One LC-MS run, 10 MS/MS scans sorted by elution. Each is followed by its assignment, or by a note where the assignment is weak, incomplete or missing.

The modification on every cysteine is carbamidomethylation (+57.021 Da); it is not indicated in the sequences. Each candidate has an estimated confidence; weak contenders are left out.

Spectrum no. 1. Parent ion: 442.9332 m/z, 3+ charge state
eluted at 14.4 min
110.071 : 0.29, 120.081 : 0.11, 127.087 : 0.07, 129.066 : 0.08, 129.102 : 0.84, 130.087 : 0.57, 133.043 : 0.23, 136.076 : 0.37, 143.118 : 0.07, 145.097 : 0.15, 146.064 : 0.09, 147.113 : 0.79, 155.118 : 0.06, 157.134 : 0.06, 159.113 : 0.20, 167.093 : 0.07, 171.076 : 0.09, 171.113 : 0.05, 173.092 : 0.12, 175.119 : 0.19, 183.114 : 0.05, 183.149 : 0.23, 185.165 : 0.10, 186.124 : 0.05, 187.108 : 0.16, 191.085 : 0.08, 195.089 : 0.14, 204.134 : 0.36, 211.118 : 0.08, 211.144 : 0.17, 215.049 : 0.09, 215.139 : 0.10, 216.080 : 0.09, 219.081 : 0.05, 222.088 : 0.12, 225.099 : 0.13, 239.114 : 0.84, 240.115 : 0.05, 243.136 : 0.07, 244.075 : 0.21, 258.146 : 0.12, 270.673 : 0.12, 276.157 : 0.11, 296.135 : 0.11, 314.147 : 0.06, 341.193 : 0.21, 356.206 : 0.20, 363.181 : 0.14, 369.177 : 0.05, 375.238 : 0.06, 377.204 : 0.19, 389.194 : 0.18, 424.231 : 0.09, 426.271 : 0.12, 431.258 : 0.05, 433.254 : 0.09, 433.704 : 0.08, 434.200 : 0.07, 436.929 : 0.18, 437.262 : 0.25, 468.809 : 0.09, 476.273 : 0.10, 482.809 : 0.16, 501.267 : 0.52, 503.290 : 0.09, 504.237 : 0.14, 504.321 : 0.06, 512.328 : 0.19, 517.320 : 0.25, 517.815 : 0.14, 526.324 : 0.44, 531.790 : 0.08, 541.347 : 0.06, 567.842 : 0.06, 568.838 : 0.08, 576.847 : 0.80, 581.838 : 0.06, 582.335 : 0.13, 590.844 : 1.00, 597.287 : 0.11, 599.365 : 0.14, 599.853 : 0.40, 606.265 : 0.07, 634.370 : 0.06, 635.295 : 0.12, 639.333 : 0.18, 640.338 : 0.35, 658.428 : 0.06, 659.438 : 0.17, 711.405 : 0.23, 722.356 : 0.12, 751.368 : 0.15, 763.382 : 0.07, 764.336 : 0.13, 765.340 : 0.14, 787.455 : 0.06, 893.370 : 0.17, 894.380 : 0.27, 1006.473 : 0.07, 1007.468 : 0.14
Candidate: RLNRPLTLSEK
Probability: 0.55
Next best: nothing close
Peaks accounted for: 147.113 y1, 276.157 y2, 476.273 y4, 787.455 y7, 270.673 b4++, 426.271 b7++, 482.809 b8++, 526.324 b9++, 590.844 b10++, 129.102 y1-H2O, 130.087 y1-NH3, 258.146 y2-H2O, 173.092 y3-H2O++, 576.847 y10-H2O++, 127.087 b2-NH3++, 517.320 b9-H2O++, 517.815 b9-NH3++, 581.838 b10-H2O++, 582.335 b10-NH3++, 436.929 precursor-H2O+++, 437.262 precursor-NH3+++

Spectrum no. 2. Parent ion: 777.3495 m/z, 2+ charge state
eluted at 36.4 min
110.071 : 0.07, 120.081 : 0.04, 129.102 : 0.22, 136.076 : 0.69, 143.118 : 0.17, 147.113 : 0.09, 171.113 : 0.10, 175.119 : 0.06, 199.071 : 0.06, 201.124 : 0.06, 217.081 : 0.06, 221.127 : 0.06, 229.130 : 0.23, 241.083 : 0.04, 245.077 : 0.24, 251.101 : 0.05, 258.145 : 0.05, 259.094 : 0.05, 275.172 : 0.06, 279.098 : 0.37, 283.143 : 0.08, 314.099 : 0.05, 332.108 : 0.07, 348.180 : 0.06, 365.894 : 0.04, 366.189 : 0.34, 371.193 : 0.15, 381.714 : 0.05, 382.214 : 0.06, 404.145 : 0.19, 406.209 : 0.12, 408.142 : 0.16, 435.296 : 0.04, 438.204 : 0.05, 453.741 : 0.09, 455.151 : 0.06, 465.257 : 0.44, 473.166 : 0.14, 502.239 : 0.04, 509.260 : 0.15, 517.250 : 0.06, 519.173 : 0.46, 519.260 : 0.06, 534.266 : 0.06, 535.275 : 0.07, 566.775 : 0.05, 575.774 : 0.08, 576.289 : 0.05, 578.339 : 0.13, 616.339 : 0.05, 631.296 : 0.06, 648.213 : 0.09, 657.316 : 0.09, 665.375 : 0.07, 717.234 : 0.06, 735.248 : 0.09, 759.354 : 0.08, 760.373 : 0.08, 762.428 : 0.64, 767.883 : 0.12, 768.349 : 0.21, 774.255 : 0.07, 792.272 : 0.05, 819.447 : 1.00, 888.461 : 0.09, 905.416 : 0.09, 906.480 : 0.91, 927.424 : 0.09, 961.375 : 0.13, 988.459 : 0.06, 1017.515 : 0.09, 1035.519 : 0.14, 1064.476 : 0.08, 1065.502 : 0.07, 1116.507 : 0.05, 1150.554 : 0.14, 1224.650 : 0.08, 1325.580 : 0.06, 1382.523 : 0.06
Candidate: none found

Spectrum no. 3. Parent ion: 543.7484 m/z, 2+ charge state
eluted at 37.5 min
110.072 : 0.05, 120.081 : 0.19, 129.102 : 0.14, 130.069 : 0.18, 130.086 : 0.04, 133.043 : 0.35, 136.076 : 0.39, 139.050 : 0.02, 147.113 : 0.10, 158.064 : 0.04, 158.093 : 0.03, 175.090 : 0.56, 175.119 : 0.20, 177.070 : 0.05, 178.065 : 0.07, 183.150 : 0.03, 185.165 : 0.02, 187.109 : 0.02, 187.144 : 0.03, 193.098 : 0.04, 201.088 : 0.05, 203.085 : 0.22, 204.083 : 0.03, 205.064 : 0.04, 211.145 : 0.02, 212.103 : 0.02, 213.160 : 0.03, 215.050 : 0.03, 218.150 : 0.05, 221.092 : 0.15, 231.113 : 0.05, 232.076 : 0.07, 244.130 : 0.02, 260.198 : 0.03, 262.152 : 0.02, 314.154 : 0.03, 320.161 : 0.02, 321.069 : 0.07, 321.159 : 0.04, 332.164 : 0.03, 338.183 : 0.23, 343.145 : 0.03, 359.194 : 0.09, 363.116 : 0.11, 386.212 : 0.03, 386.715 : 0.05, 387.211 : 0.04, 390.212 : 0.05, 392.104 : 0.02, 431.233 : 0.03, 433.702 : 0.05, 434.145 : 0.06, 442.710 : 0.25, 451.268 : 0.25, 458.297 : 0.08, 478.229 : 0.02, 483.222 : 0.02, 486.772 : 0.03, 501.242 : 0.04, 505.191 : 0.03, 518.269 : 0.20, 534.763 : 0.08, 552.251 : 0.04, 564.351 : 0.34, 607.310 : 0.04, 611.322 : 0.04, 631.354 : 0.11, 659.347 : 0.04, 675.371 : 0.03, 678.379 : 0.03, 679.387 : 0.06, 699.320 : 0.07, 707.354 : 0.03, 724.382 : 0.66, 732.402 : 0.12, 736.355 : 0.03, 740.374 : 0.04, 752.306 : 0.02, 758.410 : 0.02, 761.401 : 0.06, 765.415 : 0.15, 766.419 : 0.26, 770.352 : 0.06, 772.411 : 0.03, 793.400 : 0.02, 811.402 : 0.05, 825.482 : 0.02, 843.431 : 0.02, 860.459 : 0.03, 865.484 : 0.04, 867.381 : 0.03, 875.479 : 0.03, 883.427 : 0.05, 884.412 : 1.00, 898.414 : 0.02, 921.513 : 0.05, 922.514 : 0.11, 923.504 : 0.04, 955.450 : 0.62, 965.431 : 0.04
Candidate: unidentified
Several fragments fit a peptide of similar m/z: KYEMFAQTLQQSR (3+), giving 175.119 y1, 262.152 y2, 390.212 y3, 518.269 y4, 552.251 b4, 631.354 y5, 699.320 b5, 732.402 y6, 770.352 b6, 860.459 y7, 898.414 b7

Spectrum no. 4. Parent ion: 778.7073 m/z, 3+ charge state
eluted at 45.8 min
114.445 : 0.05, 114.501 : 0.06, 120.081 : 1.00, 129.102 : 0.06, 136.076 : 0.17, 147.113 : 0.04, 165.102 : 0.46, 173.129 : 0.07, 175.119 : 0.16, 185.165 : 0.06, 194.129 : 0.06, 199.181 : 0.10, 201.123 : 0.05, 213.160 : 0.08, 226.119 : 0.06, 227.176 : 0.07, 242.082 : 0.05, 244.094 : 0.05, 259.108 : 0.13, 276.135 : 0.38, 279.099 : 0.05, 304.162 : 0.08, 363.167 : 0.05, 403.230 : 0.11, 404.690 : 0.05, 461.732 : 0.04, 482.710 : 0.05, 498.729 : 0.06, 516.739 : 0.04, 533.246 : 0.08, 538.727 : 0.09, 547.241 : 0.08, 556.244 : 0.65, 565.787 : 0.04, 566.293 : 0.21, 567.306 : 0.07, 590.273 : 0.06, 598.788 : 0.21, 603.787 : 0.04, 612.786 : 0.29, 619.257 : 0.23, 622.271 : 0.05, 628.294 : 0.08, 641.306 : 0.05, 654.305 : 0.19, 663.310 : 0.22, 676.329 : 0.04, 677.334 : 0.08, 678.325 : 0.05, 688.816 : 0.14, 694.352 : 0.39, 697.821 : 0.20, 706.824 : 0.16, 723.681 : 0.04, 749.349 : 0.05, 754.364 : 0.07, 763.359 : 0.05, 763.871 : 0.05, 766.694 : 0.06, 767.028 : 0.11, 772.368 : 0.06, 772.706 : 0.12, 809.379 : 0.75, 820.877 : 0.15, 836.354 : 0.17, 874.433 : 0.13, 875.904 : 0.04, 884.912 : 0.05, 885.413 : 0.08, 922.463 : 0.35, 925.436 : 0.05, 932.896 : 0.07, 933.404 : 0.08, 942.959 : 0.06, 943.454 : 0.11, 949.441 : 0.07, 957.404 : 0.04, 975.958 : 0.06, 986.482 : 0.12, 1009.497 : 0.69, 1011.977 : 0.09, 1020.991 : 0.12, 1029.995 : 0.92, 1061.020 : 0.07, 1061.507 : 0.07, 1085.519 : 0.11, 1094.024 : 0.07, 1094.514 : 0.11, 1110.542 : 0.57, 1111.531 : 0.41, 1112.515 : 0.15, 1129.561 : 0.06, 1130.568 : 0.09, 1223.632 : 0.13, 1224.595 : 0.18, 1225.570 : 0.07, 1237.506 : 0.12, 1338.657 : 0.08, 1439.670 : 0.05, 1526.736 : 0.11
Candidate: no peptide assigned

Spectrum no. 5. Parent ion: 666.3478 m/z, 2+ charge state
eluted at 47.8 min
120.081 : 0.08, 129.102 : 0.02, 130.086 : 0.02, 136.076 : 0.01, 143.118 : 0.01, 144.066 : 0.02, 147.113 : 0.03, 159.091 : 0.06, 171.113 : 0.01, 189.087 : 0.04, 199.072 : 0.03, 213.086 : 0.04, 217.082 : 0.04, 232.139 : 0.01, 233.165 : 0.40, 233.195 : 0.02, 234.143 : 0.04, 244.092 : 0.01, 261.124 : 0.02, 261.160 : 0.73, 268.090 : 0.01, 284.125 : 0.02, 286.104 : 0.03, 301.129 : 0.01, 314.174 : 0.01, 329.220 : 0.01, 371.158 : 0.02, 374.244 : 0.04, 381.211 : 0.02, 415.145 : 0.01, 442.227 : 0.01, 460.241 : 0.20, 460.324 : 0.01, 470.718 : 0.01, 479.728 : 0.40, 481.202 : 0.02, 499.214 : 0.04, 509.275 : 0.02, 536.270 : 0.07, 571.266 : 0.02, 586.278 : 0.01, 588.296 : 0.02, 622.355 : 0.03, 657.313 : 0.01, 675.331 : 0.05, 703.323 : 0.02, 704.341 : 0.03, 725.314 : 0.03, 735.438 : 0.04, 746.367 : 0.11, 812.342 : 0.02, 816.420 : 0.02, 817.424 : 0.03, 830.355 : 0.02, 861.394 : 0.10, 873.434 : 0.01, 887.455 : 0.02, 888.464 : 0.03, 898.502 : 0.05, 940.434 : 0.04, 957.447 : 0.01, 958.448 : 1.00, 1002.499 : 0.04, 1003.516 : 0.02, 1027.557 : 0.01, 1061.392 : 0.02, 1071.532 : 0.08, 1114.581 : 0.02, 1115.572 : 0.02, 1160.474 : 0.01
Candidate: not identified

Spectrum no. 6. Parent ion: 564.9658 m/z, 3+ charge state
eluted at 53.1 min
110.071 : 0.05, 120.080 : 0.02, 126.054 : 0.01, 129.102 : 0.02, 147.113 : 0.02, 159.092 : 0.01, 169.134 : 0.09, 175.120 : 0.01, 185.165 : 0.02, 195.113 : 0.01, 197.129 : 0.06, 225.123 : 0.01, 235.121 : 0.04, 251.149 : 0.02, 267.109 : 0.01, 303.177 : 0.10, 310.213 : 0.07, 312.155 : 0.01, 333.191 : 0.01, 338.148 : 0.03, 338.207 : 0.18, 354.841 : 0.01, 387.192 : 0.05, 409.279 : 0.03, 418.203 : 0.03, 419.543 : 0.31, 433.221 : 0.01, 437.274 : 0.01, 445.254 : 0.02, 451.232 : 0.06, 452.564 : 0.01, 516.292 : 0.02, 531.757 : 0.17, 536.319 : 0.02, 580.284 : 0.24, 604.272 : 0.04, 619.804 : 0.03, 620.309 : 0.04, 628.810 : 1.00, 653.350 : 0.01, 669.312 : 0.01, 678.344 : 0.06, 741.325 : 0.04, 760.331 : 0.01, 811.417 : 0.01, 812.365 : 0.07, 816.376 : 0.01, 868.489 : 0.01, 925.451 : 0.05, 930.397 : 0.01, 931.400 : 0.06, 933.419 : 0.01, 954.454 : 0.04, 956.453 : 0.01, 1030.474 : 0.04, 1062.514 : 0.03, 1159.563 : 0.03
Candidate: no reliable match

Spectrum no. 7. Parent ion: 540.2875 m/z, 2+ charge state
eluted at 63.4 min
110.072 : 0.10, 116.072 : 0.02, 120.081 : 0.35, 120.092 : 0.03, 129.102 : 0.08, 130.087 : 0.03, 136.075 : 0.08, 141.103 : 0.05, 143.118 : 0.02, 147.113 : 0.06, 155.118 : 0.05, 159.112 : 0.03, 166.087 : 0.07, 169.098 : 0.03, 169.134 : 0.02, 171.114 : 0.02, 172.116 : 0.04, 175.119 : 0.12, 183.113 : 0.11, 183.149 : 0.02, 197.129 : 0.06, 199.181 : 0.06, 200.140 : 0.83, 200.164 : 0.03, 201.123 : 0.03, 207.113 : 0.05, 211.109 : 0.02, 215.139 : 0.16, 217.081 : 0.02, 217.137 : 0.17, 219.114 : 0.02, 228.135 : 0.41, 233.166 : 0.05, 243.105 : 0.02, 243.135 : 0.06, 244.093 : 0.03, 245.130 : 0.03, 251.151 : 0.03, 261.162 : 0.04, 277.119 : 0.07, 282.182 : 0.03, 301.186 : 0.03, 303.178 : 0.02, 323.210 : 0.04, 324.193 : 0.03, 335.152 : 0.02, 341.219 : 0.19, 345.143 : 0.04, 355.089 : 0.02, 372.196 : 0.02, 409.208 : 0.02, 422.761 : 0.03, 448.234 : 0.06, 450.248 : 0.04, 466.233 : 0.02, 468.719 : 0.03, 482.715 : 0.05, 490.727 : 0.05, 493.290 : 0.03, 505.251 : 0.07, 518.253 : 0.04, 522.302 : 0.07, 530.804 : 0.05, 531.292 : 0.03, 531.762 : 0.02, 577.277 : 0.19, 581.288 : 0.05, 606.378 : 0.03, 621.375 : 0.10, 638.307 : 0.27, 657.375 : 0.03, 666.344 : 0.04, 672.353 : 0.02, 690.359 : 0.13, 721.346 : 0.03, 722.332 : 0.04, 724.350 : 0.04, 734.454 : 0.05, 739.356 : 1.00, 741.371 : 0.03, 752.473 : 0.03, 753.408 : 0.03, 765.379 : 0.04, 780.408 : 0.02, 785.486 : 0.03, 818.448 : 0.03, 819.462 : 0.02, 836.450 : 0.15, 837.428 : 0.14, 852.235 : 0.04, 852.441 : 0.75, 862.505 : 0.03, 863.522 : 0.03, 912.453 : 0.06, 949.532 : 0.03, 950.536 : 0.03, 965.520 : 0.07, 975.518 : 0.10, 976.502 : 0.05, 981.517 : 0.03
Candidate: unknown

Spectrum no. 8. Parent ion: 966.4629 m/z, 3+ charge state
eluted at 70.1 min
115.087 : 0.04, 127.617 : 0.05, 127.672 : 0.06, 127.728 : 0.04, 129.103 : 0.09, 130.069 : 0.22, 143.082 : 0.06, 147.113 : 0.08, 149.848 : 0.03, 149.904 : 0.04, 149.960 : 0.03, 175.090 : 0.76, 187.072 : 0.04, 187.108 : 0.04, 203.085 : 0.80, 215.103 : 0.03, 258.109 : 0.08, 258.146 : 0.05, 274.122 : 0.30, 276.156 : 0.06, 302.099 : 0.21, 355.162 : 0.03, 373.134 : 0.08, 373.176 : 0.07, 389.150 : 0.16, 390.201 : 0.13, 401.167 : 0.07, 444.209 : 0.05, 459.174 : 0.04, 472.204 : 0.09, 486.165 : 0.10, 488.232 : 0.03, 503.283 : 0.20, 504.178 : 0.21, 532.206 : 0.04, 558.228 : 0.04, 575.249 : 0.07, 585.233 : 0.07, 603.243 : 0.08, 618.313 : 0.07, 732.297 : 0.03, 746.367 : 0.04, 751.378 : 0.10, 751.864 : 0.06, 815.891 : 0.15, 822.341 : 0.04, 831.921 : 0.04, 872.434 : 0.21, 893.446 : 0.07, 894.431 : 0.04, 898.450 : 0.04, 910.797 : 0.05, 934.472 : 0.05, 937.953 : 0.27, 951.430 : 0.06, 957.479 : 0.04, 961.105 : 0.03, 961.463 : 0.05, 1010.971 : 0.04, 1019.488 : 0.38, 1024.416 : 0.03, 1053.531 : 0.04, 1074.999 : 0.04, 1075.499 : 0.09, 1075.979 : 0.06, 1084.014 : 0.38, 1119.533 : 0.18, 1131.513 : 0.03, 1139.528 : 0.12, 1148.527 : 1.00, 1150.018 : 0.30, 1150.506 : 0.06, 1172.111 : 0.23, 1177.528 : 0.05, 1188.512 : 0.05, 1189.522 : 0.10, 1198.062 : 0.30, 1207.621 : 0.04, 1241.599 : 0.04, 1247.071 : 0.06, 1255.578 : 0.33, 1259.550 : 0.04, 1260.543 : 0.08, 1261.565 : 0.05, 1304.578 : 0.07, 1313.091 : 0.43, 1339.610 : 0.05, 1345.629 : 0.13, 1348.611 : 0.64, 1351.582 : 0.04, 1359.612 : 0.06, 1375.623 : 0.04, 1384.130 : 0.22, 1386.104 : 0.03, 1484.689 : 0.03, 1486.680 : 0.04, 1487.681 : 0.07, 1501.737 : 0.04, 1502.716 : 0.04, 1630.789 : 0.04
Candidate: no reliable match

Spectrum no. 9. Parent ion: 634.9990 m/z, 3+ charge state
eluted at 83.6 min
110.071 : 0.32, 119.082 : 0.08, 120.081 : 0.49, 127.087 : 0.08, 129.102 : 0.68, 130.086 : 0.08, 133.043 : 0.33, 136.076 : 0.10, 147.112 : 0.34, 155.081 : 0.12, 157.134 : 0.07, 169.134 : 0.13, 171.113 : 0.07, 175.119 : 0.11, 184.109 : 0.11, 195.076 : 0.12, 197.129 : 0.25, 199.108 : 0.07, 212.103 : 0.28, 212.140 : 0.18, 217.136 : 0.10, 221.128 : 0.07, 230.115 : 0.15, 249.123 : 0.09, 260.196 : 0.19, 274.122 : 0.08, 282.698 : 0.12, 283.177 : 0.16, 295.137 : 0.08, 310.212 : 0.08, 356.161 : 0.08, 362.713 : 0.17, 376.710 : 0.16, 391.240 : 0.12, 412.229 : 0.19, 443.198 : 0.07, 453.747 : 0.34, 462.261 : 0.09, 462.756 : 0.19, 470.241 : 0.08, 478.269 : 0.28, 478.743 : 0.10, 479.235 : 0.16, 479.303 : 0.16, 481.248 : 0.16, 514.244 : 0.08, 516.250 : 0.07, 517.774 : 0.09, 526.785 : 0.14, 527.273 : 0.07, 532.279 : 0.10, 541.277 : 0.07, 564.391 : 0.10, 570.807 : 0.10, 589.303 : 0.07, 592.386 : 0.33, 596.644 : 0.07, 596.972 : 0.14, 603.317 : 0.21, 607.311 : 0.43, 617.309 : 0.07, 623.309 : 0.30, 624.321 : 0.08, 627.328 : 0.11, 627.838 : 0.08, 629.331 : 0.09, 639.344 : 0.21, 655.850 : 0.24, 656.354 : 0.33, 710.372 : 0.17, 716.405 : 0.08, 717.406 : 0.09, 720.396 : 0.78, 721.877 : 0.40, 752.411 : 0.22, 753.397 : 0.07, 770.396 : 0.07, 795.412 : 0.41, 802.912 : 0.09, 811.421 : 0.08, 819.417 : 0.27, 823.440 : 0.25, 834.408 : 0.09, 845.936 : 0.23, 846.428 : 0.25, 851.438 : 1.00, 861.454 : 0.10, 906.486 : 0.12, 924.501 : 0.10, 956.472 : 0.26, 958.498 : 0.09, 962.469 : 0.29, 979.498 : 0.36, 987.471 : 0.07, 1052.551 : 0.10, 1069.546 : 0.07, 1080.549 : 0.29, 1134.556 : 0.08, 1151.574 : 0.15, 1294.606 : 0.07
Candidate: no peptide assigned

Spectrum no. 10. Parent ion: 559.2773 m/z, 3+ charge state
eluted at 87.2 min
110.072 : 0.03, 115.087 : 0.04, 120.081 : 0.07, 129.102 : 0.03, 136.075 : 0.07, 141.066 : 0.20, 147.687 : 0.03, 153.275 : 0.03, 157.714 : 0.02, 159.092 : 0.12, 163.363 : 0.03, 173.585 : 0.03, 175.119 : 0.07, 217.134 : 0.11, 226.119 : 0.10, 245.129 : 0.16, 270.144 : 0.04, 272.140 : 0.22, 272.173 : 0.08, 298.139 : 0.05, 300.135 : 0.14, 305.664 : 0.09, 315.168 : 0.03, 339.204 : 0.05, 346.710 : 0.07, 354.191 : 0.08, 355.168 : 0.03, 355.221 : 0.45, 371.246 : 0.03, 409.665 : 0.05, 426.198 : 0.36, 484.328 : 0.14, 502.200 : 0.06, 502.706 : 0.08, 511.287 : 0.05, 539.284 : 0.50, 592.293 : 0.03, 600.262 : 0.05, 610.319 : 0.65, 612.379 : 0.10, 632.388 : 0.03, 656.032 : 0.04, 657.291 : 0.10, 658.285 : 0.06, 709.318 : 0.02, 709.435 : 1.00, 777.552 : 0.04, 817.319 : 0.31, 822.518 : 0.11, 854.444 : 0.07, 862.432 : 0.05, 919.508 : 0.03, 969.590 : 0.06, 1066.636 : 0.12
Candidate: no confident match

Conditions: Sample from Mus musculus. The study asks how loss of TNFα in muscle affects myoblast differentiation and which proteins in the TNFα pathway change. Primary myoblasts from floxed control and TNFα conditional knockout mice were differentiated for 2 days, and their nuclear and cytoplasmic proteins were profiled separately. Experimental condition: material: primary myoblasts; genotype: floxed control (Tnf flox); time: 2 days differentiation; extract: cytoplasmic protein fraction. Protein cleavage by trypsin. Fragmentation: HCD; instrument: Orbitrap Exploris 480.